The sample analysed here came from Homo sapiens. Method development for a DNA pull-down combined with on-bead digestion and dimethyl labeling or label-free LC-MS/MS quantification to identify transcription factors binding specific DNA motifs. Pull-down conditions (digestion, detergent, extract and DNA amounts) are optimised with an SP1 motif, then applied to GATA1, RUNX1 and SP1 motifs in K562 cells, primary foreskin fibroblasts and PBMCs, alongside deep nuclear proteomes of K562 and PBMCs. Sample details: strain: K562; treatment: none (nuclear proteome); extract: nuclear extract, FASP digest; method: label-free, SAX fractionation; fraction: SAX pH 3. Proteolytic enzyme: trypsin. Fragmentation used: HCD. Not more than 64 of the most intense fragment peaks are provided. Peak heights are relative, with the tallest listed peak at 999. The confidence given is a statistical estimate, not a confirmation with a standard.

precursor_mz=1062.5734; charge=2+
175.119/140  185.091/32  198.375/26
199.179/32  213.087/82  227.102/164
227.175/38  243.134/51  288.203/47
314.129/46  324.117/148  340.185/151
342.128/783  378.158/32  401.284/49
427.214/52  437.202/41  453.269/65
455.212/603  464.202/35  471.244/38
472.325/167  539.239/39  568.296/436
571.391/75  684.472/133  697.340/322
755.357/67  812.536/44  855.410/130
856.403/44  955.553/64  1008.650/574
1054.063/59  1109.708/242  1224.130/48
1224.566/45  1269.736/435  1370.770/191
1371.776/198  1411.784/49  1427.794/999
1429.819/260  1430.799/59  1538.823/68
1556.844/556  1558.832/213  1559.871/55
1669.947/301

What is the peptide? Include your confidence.
1. DPELLEGTC(+57.02)TPVQLVALIR | near certain

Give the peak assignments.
{"y13": 1427.794, "b3": 342.128, "b4": 455.212, "y9": 1008.650, "y14": 1556.844, "b5": 568.296, "y11": 1269.736, "b6": 697.340, "y15": 1669.947, "y10": 1109.708, "y12+i": 1371.776, "y12": 1370.770, "y4": 472.325, "int PE": 227.102, "int PEL": 340.185, "b3-18": 324.117, "y1": 175.119, "y6": 684.472, "b8": 855.410, "b2": 213.087, "y5": 571.391, "y14-18": 1538.823, "int PELL": 453.269, "prec-17^2": 1054.063, "int EL": 243.134, "y3": 401.284, "y2": 288.203, "a3": 314.129, "y7": 812.536, "b4-18": 437.202, "int LL": 227.175, "int LL-28": 199.179, "a2": 185.091}

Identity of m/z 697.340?
The peak at m/z 697.340 comes from b6, that is, the first 6 residues (DPELLE), charge 1+.

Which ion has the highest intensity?
You are looking at y13 at m/z 1427.794, which corresponds to the last 13 residues (GTCTPVQLVALIR), charge 1+.

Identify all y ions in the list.
y1, y2, y3, y4, y5, y6, y7, y9, y10, y11, y12, y13, y14 and y15.